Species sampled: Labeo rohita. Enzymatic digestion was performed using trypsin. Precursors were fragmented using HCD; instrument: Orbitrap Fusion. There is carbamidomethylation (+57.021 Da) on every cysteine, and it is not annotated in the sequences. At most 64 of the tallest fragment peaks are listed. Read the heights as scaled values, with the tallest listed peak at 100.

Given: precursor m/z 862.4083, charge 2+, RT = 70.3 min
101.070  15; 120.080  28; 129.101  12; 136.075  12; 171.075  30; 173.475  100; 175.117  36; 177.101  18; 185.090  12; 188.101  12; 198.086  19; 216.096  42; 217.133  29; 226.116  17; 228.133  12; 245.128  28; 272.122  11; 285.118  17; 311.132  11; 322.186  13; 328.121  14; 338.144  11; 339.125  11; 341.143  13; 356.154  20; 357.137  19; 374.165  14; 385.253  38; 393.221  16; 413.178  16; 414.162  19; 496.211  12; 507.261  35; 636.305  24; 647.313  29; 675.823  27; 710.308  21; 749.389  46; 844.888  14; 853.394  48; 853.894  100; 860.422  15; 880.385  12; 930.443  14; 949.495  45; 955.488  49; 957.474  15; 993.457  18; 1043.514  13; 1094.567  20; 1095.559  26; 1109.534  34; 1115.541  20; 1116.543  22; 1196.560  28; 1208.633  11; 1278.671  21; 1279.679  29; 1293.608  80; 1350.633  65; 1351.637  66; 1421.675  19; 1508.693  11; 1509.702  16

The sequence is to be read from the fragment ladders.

The precursor at m/z 862.4083 with charge 2+ has a neutral mass of 1722.802 Da.

In the y series, reading runs from the C-terminus and begins at water plus a proton (19.018):
y1 175.117: +156.099 = R
y2 322.186: +147.069 = F
y3 393.221: +71.035 = A
y4 507.261: +114.040 = N
y5 636.305: +129.044 = E
y6 749.389: +113.084 = L/I
y8 949.495: +200.106 = a gap that could be L/I + S, or T + V
y9 1109.534: +160.039 = C(+57.02)
y10 1196.560: +87.026 = S
y11 1293.608: +97.048 = P
y12 1350.633: +57.025 = G
y13 1421.675: +71.042 = A
y14 1508.693: +87.018 = S
Final y -> MH+: 215.12 = a gap that could be K + S

b fragments, read from the N-terminus, starting with one proton (1.007):
b2 216.096: +215.089 = a gap that could be N + T, or Q + S
b4 374.165: +158.069 = a gap that could be A + S, or G + T

Sequence with mass gaps: [215.089 Da]SAGPSC[200.106 Da]LENAFR. Any L could be I.

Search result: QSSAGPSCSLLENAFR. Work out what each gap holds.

QS weighs 215.091, for the gap of 215.089.
SL weighs 200.116, for the gap of 200.106.
Total: 1722.800 Da calculated, 1722.802 Da from the precursor.

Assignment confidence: secure
Peak assignments: 101.07 a1; 120.08 F immonium; 175.12 y1; 185.09 int. PS; 188.10 a2; 198.09 b2-H2O; 216.10 b2; 226.12 int. AGP; 285.12 b3-H2O; 322.19 y2; 356.15 b4-H2O; 357.14 b4-NH3; 374.17 b4; 393.22 y3; 413.18 b5-H2O; 414.16 b5-NH3; 507.26 y4; 636.31 y5; 647.31 y11++; 675.82 y12++; 749.39 y6; 853.39 precursor-H2O++; 853.89 precursor-NH3++; 949.50 y8; 1109.53 y9; 1196.56 y10; 1293.61 y11; 1350.63 y12; 1351.64 y12 M+1; 1421.68 y13; 1508.69 y14; 1509.70 y14 M+1